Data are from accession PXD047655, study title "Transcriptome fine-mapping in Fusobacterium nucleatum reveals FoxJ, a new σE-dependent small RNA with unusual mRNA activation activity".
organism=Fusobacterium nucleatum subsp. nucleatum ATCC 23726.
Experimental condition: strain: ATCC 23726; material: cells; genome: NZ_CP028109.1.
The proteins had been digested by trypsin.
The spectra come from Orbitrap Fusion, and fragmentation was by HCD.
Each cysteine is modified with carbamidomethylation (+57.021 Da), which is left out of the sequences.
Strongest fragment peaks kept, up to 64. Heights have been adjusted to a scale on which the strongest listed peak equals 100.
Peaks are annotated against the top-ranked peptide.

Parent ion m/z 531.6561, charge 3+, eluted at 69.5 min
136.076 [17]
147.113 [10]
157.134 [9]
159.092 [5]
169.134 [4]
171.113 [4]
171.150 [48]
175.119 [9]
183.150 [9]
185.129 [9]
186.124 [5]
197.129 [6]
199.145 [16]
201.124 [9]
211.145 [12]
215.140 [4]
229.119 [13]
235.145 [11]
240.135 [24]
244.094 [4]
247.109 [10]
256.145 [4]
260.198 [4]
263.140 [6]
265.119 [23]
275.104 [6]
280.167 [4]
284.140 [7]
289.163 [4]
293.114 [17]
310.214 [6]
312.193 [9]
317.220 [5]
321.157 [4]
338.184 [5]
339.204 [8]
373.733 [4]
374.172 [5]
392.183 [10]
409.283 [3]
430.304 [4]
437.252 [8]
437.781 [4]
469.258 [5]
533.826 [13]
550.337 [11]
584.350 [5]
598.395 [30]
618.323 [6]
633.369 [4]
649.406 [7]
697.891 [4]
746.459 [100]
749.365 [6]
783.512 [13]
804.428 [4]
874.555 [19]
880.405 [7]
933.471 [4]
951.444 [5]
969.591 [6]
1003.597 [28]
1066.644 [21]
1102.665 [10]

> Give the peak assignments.
147.113 y1, 260.198 y2, 317.220 y3, 430.304 y4, 598.395 y6, 783.512 y8, 969.591 y9, 1066.644 y10, 533.826 y10^2, 584.350 y11^2, 159.092 imm. W

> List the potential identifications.
KSPLTPWGKPALGIK 99%
Apparently also in the isolation window: VVEYVEKPVIVYR/3 at m/z 531.64, with 175.119 y1, 199.145 b2, 338.184 y2, 437.252 y3, 550.337 y4, 649.406 y5, 746.459 y6, 874.555 y7, 1003.597 y8, 1102.665 y9